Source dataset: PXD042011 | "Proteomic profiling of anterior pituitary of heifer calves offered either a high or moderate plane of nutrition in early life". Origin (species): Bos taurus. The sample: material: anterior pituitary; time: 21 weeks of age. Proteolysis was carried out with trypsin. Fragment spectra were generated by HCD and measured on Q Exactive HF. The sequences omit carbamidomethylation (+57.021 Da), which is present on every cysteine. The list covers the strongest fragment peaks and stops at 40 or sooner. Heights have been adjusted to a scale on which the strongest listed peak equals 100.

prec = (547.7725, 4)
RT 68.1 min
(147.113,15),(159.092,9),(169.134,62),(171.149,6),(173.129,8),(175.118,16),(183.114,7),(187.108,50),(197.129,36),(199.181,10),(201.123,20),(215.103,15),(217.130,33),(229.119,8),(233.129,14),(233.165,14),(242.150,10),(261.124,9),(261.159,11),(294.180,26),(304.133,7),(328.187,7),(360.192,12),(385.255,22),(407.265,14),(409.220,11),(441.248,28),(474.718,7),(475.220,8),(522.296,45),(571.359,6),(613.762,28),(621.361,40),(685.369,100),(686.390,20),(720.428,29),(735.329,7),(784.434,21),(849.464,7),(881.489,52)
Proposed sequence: NTHATTHNAYDLEVVDIFK
Est. probability: 99%
Mods: none
Formula: C97H146N26O32
Error: +0.6 ppm
Explained intensity: 27%
Bond coverage: 9 of 18
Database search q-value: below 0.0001
Source protein: Poly [ADP-ribose] polymerase 1 (PARP1, P18493)
Position in protein: 822-840
Organism: Bos taurus
Order not fixed by the main ion series: N1-A9, Y10-D11
Peak labels:
- y1, 147.113
- y2, 294.180
- EVV internal, 328.187
- y3, 407.265
- b9++, 474.718
- b9++ isotope, 475.220
- y4, 522.296
- b11++, 613.762
- y5, 621.361
- y6, 720.428
- y7, 849.464
Looks chimeric with: DVPVYLFSR (2+), giving y1 175.118, b2 215.103, y3 409.220, y5 685.369, y6 784.434, y7 881.489